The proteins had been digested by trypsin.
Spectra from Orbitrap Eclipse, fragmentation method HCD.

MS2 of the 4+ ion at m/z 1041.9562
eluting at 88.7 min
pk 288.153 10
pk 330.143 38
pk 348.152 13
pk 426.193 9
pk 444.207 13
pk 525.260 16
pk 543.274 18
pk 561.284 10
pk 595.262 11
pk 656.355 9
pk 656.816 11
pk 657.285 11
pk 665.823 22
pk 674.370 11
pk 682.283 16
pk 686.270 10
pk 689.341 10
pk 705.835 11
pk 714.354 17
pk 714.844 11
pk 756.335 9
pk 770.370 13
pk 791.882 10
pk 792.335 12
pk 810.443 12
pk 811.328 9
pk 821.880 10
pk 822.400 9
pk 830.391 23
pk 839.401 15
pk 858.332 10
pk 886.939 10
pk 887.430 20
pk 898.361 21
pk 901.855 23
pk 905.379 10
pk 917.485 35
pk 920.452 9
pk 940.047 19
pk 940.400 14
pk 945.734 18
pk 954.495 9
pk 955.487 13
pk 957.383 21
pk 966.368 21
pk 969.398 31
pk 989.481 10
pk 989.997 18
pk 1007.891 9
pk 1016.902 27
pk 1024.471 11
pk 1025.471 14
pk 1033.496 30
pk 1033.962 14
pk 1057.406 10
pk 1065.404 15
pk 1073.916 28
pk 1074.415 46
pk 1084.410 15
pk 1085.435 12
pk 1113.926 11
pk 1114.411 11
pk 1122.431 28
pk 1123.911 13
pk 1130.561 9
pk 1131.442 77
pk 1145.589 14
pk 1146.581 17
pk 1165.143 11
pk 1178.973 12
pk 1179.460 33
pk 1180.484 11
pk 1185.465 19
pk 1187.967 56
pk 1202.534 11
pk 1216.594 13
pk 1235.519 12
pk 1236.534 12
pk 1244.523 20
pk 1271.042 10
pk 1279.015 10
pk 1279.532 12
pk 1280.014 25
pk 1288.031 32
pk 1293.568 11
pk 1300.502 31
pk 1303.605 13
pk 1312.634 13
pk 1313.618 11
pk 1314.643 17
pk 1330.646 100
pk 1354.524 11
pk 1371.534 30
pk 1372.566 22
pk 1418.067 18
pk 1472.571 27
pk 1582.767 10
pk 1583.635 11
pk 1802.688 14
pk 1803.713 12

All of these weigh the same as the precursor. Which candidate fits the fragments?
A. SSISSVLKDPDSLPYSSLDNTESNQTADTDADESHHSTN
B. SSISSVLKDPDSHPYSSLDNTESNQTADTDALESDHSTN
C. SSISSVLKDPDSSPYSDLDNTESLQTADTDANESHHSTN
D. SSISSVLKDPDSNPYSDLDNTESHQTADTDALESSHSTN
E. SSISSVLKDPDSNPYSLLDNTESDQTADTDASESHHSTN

Option E, SSISSVLKDPDSNPYSLLDNTESDQTADTDASESHHSTN.

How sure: near certain
Interpreted peaks:
b3	288.153
internal-PYS-H2O	330.143
internal-PYS	348.152
b5-H2O	444.207
b6-H2O	543.274
b6	561.284
y5	595.262
b7-H2O	656.355
b13-H2O++	656.816
b13++	665.823
b7	674.370
y6	682.283
y13++	686.270
b14-NH3++	705.835
b14++	714.354
y22+++	792.335
y7	811.328
b16-H2O++	830.391
b16++	839.401
y16++	858.332
b17-H2O++	886.939
b17-NH3++	887.430
y8	898.361
y17++	901.855
b9	917.485
y26+++	945.734
y18-H2O++	957.383
y18++	966.368
y9	969.398
y19-H2O++	1007.891
y19++	1016.902
y20-NH3++	1065.404
y20++	1073.916
y20++ M+1	1074.415
y10	1084.410
y21-H2O++	1122.431
y21++	1131.442
y22-H2O++	1178.973
y22-NH3++	1179.460
y11	1185.465
y22++	1187.967
b12	1216.594
y23-H2O++	1235.519
b35+++	1236.534
y23++	1244.523
y24-H2O++	1279.015
y24-NH3++	1279.532
y24++	1288.031
y12	1300.502
b13-H2O	1312.634
b13-NH3	1313.618
b13	1330.646
y13-NH3	1354.524
y13	1371.534
y26++	1418.067
y14	1472.571
y15-NH3	1583.635
y17	1802.688